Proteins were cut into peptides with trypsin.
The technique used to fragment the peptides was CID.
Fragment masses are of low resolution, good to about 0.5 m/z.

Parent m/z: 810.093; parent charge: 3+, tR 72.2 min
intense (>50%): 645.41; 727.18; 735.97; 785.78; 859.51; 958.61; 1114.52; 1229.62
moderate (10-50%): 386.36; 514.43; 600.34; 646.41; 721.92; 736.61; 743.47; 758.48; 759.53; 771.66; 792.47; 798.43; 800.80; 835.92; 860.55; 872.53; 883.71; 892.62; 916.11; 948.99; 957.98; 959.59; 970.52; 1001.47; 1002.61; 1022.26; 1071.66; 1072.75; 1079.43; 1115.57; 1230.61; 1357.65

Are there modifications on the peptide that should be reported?
No reportable modification.

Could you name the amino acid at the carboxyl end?
Arginine (R)

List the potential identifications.
RAGELSEEEIDKIVTIMQNPR
Probability: 0.99

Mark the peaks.
386.36 y3, 514.43 y4, 600.34 y10 2+, 645.41 y5, 646.41 y5 13C, 727.18 b13-H2O 2+, 735.97 b13 2+, 743.47 b7, 758.48 y6, 759.53 y6 13C, 785.78 b14 2+, 835.92 b15 2+, 859.51 y7, 860.55 y7 13C, 872.53 b8, 883.71 b16-H2O 2+, 892.62 b16 2+, 948.99 b17-H2O 2+, 957.98 b17 2+, 958.61 y8, 959.59 y8 13C, 1001.47 b9, 1002.61 b9 13C, 1022.26 b18 2+, 1071.66 y9, 1079.43 b19 2+, 1114.52 b10, 1115.57 b10 13C, 1229.62 b11, 1230.61 b11 13C, 1357.65 b12

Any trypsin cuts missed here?
2, C-terminal to R1 and K12.